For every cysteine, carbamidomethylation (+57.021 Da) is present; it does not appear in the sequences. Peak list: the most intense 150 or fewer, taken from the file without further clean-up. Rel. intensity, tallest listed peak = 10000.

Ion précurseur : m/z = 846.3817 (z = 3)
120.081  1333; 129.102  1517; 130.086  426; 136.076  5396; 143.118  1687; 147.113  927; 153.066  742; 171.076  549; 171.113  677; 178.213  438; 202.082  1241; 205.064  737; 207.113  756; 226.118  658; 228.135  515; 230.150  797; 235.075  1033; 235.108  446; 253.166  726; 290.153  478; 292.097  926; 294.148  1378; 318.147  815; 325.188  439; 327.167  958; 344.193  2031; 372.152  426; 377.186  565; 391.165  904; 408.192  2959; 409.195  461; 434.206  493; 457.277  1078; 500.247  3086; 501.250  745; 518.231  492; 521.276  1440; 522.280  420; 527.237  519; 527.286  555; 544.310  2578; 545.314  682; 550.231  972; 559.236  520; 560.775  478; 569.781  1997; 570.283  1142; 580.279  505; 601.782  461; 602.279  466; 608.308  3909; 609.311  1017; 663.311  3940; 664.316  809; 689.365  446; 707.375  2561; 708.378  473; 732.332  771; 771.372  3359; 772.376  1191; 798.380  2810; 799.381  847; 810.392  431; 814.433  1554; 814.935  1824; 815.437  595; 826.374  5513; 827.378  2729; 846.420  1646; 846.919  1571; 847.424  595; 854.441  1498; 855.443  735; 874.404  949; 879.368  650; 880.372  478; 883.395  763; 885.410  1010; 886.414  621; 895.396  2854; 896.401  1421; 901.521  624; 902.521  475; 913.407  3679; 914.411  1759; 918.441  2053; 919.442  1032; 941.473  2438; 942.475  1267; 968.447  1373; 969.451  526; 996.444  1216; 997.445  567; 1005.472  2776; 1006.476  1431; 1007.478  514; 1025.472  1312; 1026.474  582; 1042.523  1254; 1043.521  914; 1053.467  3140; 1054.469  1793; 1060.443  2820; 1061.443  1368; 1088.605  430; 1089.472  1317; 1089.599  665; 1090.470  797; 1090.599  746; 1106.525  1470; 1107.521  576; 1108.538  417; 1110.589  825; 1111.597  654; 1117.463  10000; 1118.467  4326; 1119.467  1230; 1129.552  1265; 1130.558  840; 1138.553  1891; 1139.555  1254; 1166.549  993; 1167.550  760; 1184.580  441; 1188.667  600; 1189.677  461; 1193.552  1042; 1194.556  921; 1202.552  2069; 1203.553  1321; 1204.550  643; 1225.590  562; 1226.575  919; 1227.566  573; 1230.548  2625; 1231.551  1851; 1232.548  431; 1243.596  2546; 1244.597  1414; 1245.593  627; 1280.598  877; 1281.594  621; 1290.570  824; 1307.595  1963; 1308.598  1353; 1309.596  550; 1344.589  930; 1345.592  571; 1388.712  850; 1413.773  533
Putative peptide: LRDDYYSM[+15.9949]GINSTSFYSLNM[+15.9949]K - 99%
Calculated mass: 2536.1250 Da
Precursor mass error: -0.7 ppm
Explained intensity: 79%
Backbone bonds with an ion: 17 of 20
Precursor neutral mass: 2536.123 Da
Order taken from the database: L1-D4
Annotated peaks:
147.113  y1
294.148  y2
408.192  y3
521.276  y4
608.308  y5
771.372  y6
918.441  y7
1005.472  y8
1106.525  y9
1193.552  y10
1307.595  y11
500.247  b4
663.311  b5
826.374  b6
913.407  b7
1060.443  b8
1117.463  b9
559.236  b9(2+)
1230.548  b10
1344.589  b11
129.102  y1-H2O
130.086  y1-NH3
230.150  y2-CH4SO
344.193  y3-CH4SO
391.165  y3-NH3
457.277  y4-CH4SO
544.310  y5-CH4SO
707.375  y6-CH4SO
377.186  y6-H2O(2+)
854.441  y7-CH4SO
941.473  y8-CH4SO
1042.523  y9-CH4SO
1129.552  y10-CH4SO
1243.596  y11-CH4SO
1290.570  y11-NH3
253.166  b2-NH3
895.396  b7-H2O
996.444  b8-CH4SO
1053.467  b9-CH4SO
550.231  b9-H2O(2+)
1166.549  b10-CH4SO
1280.598  b11-CH4SO
798.380  a6
885.410  a7
1089.472  a9
1202.552  a10
143.118  internal GI-CO
171.113  internal GI
202.082  internal NS
205.064  internal M[+15.9949]G
207.113  internal SF-CO
228.135  internal IN
235.075  internal SM[+15.9949]
235.108  internal SF
292.097  internal SM[+15.9949]G
318.147  internal M[+15.9949]GI
120.081  Imm-F
136.076  Imm-Y
409.195  y3 isotope
501.250  b4 isotope
522.280  y4 isotope
545.314  y5-CH4SO isotope
609.311  y5 isotope
664.316  b5 isotope
708.378  y6-CH4SO isotope
772.376  y6 isotope
799.381  a6 isotope
827.378  b6 isotope
855.443  y7-CH4SO isotope
886.414  a7 isotope
896.401  b7-H2O isotope
914.411  b7 isotope
919.442  y7 isotope
942.475  y8-CH4SO isotope
997.445  b8-CH4SO isotope
1006.476  y8 isotope
1007.478  y8 2nd isotope
1043.521  y9-CH4SO isotope
1054.469  b9-CH4SO isotope
1061.443  b8 isotope
1090.470  a9 isotope
1107.521  y9 isotope
1108.538  y9 2nd isotope
1118.467  b9 isotope
1119.467  b9 2nd isotope
1130.558  y10-CH4SO isotope
1167.550  b10-CH4SO isotope
1194.556  y10 isotope
1203.553  a10 isotope
1204.550  a10 2nd isotope
1231.551  b10 isotope
1232.548  b10 2nd isotope
1244.597  y11-CH4SO isotope
1245.593  y11-CH4SO 2nd isotope
1281.594  b11-CH4SO isotope
1308.598  y11 isotope
1309.596  y11 2nd isotope
1345.592  b11 isotope

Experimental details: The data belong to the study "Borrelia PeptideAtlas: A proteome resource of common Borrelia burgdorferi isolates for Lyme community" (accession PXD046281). In terms of species, the sample is from Borreliella burgdorferi. Sample details: run type: fraction series; strain: B31-5A4; extract: total proteome, high pH reversed-phase fractionation; fraction: fraction 8.